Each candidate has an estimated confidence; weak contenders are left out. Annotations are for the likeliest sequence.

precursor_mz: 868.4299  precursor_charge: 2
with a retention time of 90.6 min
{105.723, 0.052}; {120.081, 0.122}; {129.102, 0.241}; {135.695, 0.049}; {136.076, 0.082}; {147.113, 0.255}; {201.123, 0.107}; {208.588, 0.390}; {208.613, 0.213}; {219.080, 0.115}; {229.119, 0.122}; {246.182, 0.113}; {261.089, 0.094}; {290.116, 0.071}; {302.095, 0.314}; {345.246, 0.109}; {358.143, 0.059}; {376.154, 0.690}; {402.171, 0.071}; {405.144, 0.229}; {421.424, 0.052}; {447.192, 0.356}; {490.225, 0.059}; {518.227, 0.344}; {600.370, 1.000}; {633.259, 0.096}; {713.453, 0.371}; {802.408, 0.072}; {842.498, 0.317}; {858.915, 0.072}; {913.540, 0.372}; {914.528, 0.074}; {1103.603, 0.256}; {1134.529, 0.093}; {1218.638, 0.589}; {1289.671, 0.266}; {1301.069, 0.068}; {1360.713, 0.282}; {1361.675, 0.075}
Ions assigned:
ion	m/z
y(1)-H2O	129.102
y(1)	147.113
a(2)	201.123
internal M(+15.99)A	219.080
b(2)	229.119
y(2)	246.182
internal M(+15.99)AA	290.116
y(3)	345.246
b(3)-H2O	358.143
b(3)	376.154
internal M(+15.99)AAD	405.144
b(4)	447.192
b(5)	518.227
y(6)	600.370
b(6)	633.259
y(7)	713.453
y(15)-NH3^2	802.408
y(8)	842.498
y(9)	913.540
y(10)	1103.603
y(11)	1218.638
y(12)	1289.671
y(13)	1360.713
First choice: DLM(+15.99)AADW(+3.99)AELPSAVVK, probability 90%
Mods: oxidation on M3 and oxidation to kynurenine on W7; Chemical formula: C76H122N18O26S; Monoisotopic mass: 1734.8498 Da; Explained intensity: 77%; Bonds covered: 12 of 15; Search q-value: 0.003; Precursor neutral mass: 1734.845 Da

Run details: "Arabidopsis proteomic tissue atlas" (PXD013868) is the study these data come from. The sample analysed here came from Arabidopsis thaliana. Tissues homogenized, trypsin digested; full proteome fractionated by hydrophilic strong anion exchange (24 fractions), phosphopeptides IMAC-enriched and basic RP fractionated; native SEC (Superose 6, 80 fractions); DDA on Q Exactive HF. Sample conditions: strain: Columbia-0; genotype: wild type. Cleavage enzyme: trypsin. Mass spectrometer Q Exactive HF, fragmentation HCD.